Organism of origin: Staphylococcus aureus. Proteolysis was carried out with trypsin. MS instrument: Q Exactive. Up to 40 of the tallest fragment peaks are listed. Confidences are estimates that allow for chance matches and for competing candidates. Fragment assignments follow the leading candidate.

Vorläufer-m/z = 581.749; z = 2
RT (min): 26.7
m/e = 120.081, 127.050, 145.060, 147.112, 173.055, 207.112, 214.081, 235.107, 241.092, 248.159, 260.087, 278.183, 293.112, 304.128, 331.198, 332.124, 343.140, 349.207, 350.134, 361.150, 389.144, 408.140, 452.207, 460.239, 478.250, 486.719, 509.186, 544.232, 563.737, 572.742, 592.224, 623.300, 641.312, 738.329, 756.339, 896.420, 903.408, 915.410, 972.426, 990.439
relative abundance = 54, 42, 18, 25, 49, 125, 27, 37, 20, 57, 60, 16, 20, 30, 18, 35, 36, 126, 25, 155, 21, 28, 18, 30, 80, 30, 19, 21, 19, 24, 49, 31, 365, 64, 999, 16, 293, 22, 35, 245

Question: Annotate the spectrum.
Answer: 120.08: imm F; 145.06: a2; 147.11: y1; 173.06: b2; 207.11: int. SF-CO; 235.11: int. SF; 248.16: y2; 260.09: b3; 293.11: int. YE; 331.20: y3-H2O; 332.12: int. DSF-H2O; 349.21: y3; 350.13: int. DSF; 389.14: b4-H2O; 408.14: int. DYE; 452.21: y7++; 460.24: y4-H2O; 478.25: y4; 486.72: y8-H2O++; 509.19: int. DYET; 544.23: y9-H2O++; 572.74: parent-H2O++; 623.30: y5-H2O; 641.31: y5; 738.33: y6-H2O; 756.34: y6; 903.41: y7; 972.43: y8-H2O; 990.44: y8

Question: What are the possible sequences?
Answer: GDSFDYETTK - 99%

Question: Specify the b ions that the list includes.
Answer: b2 and b3.

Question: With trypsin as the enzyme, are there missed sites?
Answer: Zero.